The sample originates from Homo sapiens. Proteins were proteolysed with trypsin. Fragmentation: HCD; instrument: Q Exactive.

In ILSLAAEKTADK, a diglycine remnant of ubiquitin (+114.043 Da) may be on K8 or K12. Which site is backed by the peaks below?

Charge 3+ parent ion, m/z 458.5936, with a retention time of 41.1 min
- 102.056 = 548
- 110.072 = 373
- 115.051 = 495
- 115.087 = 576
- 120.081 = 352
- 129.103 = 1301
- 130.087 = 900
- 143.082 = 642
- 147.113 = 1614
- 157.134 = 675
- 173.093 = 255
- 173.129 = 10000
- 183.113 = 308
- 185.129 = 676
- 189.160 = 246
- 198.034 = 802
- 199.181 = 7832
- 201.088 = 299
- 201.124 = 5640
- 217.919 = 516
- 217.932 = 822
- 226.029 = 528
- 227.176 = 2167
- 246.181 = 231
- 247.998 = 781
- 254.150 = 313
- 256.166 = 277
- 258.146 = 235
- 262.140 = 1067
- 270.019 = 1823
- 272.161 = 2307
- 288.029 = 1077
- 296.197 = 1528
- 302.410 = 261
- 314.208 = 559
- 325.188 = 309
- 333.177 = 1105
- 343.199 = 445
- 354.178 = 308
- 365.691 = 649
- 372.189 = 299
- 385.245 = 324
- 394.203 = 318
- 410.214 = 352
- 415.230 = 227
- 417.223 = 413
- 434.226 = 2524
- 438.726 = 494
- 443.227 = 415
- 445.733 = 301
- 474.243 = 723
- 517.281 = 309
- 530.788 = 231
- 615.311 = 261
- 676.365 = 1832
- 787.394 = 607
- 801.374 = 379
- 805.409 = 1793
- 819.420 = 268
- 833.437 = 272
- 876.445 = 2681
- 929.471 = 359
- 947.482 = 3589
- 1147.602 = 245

The position is K8, as in ILSLAAEK(gg)TADK. Take y1 at 147.113, y3 at 333.177 and y4 at 434.226: this evidence fits K8 and not K12.

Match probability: 99%
Fragment matches: 102.056: E immonium, 115.087: internal AA-CO, 129.103: y1-H2O, 130.087: y1-NH3, 143.082: internal AA, 147.113: y1, 157.134: internal LA-CO, 173.093: internal TA, 173.129: internal LS-CO, 183.113: internal LS-H2O, 185.129: internal LA, 199.181: a2, 201.088: internal AE, 201.124: internal LS, 227.176: b2, 254.150: internal SLA-H2O, 256.166: internal LAA, 262.140: y2, 272.161: internal SLA, 296.197: b3-H2O, 314.208: b3, 333.177: y3, 343.199: internal SLAA, 354.178: internal EK(gg)-H2O, 372.189: internal EK(gg), 385.245: internal LSLA, 394.203: y6-H2O++, 415.230: internal K(gg)TA, 434.226: y4, 438.726: y7++, 443.227: internal AEK(gg), 474.243: y8++, 530.788: y9++, 676.365: y5, 787.394: y6-H2O, 805.409: y6, 876.445: y7, 929.471: y8-H2O, 947.482: y8, 1147.602: y10